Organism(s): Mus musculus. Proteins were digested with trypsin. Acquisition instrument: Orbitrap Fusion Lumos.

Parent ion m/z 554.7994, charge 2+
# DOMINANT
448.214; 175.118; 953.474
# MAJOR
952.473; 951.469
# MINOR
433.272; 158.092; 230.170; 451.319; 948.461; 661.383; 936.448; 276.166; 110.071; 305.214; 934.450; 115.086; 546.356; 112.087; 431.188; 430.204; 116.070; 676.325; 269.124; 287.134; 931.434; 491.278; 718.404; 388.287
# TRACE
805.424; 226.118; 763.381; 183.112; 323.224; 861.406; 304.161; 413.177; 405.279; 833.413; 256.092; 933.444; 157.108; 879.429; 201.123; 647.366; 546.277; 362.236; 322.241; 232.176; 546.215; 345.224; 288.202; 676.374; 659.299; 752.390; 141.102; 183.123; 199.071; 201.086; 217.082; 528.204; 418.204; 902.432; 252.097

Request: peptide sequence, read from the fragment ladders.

The 2+ precursor at m/z 554.7994 corresponds to a neutral mass of 1107.584 Da.

Here is the y series, read from the C-terminus and starting from water plus a proton (19.018):
y1 175.118: +156.100 = R
y2 304.161: +129.043 = E
y4 448.214: +144.053 = a gap (could be G + S, in either order)
y6 676.325: +228.111 = a gap (could be D + L/I, or E + V, or M + P, in either order)
Whole peptide (MH+) minus the last y ion: 432.27 = Q with the terminal +304.21

Stepping through the b ions from the N-terminus, beginning from a proton (1.007):
b1 433.272: +432.265 = Q with the terminal +304.21
b2 546.356: +113.084 = L/I
b3 661.383: +115.027 = D
b4 718.404: +57.021 = G
From the last b ion to the whole peptide (MH+, less water): 372.18 = a gap consistent with W + W

b 718.404 plus y 304.161 differs from the neutral mass plus two protons by 87.03 = S

Result: (tmtpro)-QLDGSER, 1107.584 Da (calculated). The steps do not tell L from I, so the letters chosen there are not shown by the ladders.

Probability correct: 99%
Fragment ions: 112.09: Imm-R-NH3, 157.11: y1-H2O, 158.09: y1-NH3, 175.12: y1, 199.07: internal SE-H2O, 217.08: internal SE, 287.13: y2-NH3, 304.16: y2, 305.21: whole tag, 405.28: a1, 430.20: y4-H2O, 431.19: y4-NH3, 433.27: b1, 448.21: y4, 546.22: y5-NH3, 546.36: b2, 659.30: y6-NH3, 661.38: b3, 676.33: y6, 718.40: b4